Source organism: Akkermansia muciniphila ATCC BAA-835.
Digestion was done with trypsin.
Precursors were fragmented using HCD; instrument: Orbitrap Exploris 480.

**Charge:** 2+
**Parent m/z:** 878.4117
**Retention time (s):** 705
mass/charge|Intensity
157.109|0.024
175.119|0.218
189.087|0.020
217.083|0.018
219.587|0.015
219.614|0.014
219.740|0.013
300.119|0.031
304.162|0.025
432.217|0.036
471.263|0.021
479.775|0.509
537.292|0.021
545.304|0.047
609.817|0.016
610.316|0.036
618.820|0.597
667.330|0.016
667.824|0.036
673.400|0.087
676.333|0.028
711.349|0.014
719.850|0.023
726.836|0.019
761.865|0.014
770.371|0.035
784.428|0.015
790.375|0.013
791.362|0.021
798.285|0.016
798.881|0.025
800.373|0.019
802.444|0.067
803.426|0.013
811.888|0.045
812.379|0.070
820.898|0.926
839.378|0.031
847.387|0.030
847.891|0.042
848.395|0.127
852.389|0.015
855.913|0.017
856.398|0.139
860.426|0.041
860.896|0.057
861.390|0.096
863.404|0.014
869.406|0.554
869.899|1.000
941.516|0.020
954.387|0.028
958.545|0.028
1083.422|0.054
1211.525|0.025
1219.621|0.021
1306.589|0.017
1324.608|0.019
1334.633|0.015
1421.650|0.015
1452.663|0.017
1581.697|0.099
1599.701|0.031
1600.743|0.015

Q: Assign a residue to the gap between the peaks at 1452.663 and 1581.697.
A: gap=129.034; residue=glutamate (E); residue mass=129.043

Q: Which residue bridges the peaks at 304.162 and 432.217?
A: That is a gap of 128.055, so it matches glutamine (Q) (residue mass 128.059).

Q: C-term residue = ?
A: Arginine, i.e. R.

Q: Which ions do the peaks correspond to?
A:
175.12 → y1 +R
304.16 → y2 +E
432.22 → y3 +Q
545.30 → y4 +L
673.40 → y5 +K
802.44 → y6 +E
958.55 → y7 +R
479.78 → y7++
537.29 → y8++ +D
618.82 → y9++ +Y
676.33 → y10++ +D
719.85 → y11++ +S
770.37 → y12++ +T
820.90 → y13++ +T
217.08 → b2 +DT
798.29 → b7
954.39 → b8 +R
1083.42 → b9 +E
1211.53 → b10 +K
1324.61 → b11 +L
1452.66 → b12 +Q
726.84 → b12++
1581.70 → b13 +E
791.36 → b13++
157.11 → y1-H2O
784.43 → y6-H2O
941.52 → y7-NH3
471.26 → y7-NH3++
1219.62 → y9-NH3
609.82 → y9-H2O++
610.32 → y9-NH3++
1334.63 → y10-NH3
667.33 → y10-H2O++
667.82 → y10-NH3++
1421.65 → y11-NH3
711.35 → y11-NH3++
761.87 → y12-NH3++
811.89 → y13-H2O++
812.38 → y13-NH3++
300.12 → b3-H2O
1306.59 → b11-H2O
189.09 → a2
869.41 → p-H2O++
869.90 → p-NH3++

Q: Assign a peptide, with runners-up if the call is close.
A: DTTSDYDREKLQER (99%)

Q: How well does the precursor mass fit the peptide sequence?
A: The expected m/z is 878.4108, making the error +1.0 ppm.

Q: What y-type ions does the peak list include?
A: y1, y2, y3, y4, y5, y6, y7, y8, y9, y10, y11, y12 and y13.

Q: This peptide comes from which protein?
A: Chaperonin GroEL (groEL, B2UKV8), residues 354 to 367.